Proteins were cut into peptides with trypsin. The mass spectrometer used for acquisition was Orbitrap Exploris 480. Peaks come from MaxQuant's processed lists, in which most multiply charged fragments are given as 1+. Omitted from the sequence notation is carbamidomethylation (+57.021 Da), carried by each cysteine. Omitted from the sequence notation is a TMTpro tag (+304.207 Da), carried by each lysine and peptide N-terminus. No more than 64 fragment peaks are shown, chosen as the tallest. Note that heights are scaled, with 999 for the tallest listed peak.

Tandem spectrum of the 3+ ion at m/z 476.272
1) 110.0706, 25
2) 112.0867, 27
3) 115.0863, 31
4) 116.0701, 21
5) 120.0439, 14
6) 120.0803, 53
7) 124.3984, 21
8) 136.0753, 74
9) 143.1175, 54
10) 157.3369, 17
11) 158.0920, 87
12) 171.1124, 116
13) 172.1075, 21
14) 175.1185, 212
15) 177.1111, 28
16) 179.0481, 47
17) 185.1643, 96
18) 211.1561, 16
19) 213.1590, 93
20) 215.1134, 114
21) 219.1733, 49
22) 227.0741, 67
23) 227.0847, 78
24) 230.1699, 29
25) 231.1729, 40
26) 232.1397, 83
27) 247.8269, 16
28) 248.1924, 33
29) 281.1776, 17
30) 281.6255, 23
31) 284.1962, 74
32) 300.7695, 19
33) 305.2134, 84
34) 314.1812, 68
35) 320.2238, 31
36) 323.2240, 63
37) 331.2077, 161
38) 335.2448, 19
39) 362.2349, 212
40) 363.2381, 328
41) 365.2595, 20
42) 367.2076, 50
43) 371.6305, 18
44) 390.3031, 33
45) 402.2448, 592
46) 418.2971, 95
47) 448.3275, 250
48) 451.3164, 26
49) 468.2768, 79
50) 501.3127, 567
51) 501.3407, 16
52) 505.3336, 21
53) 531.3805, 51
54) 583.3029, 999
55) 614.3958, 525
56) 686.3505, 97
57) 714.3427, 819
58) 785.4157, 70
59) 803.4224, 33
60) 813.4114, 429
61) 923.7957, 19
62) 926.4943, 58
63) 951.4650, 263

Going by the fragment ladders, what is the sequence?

The precursor m/z of 476.272 at charge 3+ translates to a neutral mass of 1425.794 Da.

From the C-terminus, the y series, with water plus one proton (19.018) as its origin:
y1 175.1185: +156.1007 = R
y2 232.1397: +57.0212 = G
y3 331.2077: +99.0680 = V
y4 402.2448: +71.0371 = A
y5 501.3127: +99.0679 = V
y6 614.3958: +113.0831 = L/I
MH+ minus the last y ion: 812.41 = a stretch that the mass alone does not identify

In the b series, reading runs from the N-terminus and begins at a proton (1.007):
b1 468.2768: +467.2695 = Y with the terminal +304.21
b2 583.3029: +115.0261 = D
b3 714.3427: +131.0398 = M
b4 813.4114: +99.0687 = V
b5 926.4943: +113.0829 = L/I

So the match is YDMVLVAVGR, and its mass works out to 1425.797 Da. The mass differences alone cannot distinguish L from I.

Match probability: 99%
Fragment ions: 583.3029 b2, 714.3427 b3, 402.2448 y4, 501.3127 y5, 614.3958 y6, 813.4114 b4, 175.1185 y1, 331.2077 y3, 171.1124 int(VA), 215.1134 y2-NH3, 686.3505 a3, 185.1643 int(VL-CO), 213.1590 int(VL), 158.0920 y1-NH3, 305.2134 whole tag, 232.1397 y2, 468.2768 b1, 136.0753 Imm-Y, 284.1962 int(LVA), 785.4157 a4, 314.1812 y3-NH3, 926.4943 b5, 143.1175 int(VA-CO), 112.0867 Imm-R-NH3